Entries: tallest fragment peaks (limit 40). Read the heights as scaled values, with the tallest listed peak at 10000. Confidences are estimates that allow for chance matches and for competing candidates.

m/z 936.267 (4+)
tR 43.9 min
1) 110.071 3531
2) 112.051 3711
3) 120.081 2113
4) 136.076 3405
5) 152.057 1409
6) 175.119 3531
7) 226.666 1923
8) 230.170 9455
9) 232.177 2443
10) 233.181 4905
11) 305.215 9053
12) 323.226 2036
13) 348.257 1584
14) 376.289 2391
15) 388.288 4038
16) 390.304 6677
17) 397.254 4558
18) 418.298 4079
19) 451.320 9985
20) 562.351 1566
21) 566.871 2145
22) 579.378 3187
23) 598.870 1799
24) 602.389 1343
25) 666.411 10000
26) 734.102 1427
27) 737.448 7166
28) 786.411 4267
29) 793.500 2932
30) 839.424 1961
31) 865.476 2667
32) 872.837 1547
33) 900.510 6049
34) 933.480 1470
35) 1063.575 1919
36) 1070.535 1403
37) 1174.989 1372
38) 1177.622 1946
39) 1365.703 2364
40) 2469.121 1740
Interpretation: [TMTpro]-IM[Oxidation]K[TMTpro]AQAYQTGK[TMTpro]DISTNYYASQK[TMTpro]
Estimated confidence: 0.90
Mods: a TMTpro tag on the N-terminus, oxidation on M2, a TMTpro tag on K3, a TMTpro tag on K11 and a TMTpro tag on K22
Chemical formula: C142[13C]28H273N33[15N]8O49S
Theoretical neutral mass: 3741.0554 Da
Protein match: Endoplasmin (HSP90B1, P14625)
Position in protein: 661-682
Species: Homo sapiens
Neutral mass: 3741.039 Da
Stretches of unproven order: M2-Q5, A6-I13, S14-T15
Annotation: immonium Y = 136.076 | whole tag = 305.215 | a1+ = 390.304 | b1+ = 418.298 | y1+ = 451.320 | y2-NH3+ = 562.351 | y2+ = 579.378 | b5++ = 598.870 | y3+ = 666.411 | y4+ = 737.448 | y5+ = 900.510 | y6+ = 1063.575 | y7+ = 1177.622 | y9+ = 1365.703

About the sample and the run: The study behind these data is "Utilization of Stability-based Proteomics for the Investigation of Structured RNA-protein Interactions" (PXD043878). organism=Homo sapiens. Protein cleavage by trypsin. Fragmentation: HCD; instrument: Orbitrap Exploris 480.